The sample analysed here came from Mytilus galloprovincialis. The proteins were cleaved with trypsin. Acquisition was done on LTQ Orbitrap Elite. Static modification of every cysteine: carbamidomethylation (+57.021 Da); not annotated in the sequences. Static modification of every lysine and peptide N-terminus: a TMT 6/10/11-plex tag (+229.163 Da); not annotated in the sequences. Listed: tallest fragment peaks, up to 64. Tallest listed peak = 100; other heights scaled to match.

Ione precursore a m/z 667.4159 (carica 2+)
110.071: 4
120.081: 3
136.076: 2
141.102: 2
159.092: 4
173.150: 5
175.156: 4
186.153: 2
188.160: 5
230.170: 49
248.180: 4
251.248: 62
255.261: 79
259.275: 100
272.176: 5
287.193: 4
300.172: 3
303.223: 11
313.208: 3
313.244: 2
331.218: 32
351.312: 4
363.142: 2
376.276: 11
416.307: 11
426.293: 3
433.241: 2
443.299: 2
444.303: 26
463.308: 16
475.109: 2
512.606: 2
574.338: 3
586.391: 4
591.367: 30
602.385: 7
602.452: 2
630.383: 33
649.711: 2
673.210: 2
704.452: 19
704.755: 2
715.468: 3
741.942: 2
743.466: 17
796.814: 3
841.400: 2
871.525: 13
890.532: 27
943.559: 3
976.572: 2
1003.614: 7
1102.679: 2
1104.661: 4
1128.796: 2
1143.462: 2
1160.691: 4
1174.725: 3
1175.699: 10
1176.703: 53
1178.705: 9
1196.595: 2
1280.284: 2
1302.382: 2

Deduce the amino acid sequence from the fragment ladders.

Precursor m/z 667.4159, charge 2+, neutral mass 1332.817 Da.

Reading the y ions from the C-terminus, with water plus a proton (19.018) as the start:
y1 376.276: +357.258 = K(+229.16)
y2 463.308: +87.032 = S
y3 591.367: +128.059 = Q
y4 704.452: +113.085 = L/I
y5 890.532: +186.080 = W
y6 1003.614: +113.082 = L/I
From the end of the y ladder to the whole peptide (MH+): 330.21 = T with the terminal +229.16

b fragments, read from the N-terminus, starting with one proton (1.007):
b1 331.218: +330.211 = T with the terminal +229.16
b2 444.303: +113.085 = L/I
b3 630.383: +186.080 = W
b4 743.466: +113.083 = L/I
b5 871.525: +128.059 = Q
Subtract the last b ion from the whole peptide (MH+, less water): 444.29 = possibly K(+229.16) + S

This spectrum was matched to TIWIQSK, which has a computed mass of 1332.817 Da. The ladders do not distinguish L from I.

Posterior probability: 99%
What each peak is:
- immonium W, 159.09
- whole tag, 230.17
- a1, 303.22
- b1, 331.22
- y1, 376.28
- a2, 416.31
- b2-H2O, 426.29
- b2, 444.30
- y2, 463.31
- y3-NH3, 574.34
- y3, 591.37
- a3, 602.39
- b3, 630.38
- y4, 704.45
- a4, 715.47
- b4, 743.47
- b5, 871.53
- y5, 890.53
- y6, 1003.61